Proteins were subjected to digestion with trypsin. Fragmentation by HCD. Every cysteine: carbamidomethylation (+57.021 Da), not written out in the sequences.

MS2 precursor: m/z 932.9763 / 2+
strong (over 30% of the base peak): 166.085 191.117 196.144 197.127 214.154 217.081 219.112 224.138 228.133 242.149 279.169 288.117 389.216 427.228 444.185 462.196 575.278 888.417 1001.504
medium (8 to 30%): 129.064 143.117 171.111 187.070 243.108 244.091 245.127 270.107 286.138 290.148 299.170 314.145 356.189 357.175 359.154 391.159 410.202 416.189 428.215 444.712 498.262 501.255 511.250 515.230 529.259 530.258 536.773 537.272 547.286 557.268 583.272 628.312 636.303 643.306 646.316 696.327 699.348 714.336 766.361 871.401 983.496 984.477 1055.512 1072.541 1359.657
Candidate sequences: {"AFAGDIANQLATDAVQIF": "99%"}
Modified residues: none
Chemical formula: C84H129N21O27
Calculated mass: 1863.9367 Da
Precursor error: +0.7 ppm
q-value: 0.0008
Observed mass: 1863.938 Da
Peptide ends: one end was not made by the enzyme
Fragment ions: 129.064 is internal AG | 143.117 is internal AV-CO | 166.085 is y1 | 171.111 is internal AV | 187.070 is internal DA | 191.117 is a2 | 214.154 is internal QL-CO | 217.081 is internal TD | 219.112 is b2 | 228.133 is internal VQ | 242.149 is internal QL | 243.108 is internal NQ | 244.091 is internal AGD | 270.107 is internal ATD-H2O | 279.169 is y2 | 286.138 is internal GDI | 288.117 is internal ATD | 290.148 is b3 | 299.170 is internal IAN | 314.145 is internal ANQ | 356.189 is internal NQL | 357.175 is internal AGDI | 359.154 is internal ATDA | 389.216 is y3-H2O | 391.159 is internal FAGD | 427.228 is internal IANQ | 444.185 is b5-H2O | 462.196 is b5 | 547.286 is a6 | 557.268 is b6-H2O | 575.278 is b6 | 628.312 is b7-H2O | 646.316 is b7 | 888.417 is b9 | 983.496 is b10-H2O | 984.477 is b10-NH3 | 1001.504 is b10 | 1055.512 is b11-NH3 | 1072.541 is b11 | 1359.657 is b14